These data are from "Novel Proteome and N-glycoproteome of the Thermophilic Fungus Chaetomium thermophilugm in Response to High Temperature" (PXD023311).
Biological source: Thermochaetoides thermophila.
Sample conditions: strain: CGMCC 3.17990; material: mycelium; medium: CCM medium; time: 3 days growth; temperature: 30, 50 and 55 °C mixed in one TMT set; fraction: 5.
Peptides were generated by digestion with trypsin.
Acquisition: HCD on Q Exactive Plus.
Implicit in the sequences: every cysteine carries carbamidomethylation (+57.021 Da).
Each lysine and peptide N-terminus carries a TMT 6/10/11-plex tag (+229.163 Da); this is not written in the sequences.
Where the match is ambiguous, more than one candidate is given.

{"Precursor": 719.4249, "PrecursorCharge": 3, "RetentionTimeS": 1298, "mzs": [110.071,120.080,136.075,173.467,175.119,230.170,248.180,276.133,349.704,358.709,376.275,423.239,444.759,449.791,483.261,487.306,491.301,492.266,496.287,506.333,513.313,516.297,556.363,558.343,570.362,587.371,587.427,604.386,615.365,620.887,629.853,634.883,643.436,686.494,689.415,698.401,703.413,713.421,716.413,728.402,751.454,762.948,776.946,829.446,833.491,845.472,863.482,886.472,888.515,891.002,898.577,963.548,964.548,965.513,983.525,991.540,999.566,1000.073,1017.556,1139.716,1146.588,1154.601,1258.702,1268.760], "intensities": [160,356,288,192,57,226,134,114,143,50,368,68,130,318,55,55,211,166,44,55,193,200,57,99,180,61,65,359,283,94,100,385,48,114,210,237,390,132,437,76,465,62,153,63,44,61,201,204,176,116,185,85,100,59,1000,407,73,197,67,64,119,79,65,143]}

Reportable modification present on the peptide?
The answer is no.

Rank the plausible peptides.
{"KVPDLQEHFLDK": "99%"}

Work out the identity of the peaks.
y1 +K (376.275); y2 +D (491.301); y3 +L (604.386); y4 +F (751.454); y5 +H (888.515); y5^2 (444.759); y6 +E (1017.556); y8 +LQ (1258.702); y8^2 (629.853); b1 +K (587.427); b2 +V (686.494); b4 +PD (898.577); b4^2 (449.791); b5^2 +L (506.333); b6 +Q (1139.716); b6^2 (570.362); b7 +E (1268.760); b7^2 (634.883); b8^2 +H (703.413); b9^2 +F (776.946); b10^2 +L (833.491); b11^2 +D (891.002); precursor-H2O^3 (713.421); imm. H (110.071); imm. F (120.080); intact tag (230.170)

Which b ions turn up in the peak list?
b1, b2, b4, b5, b6, b7, b8, b9, b10 and b11.

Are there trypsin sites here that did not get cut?
After K1; 1 in total.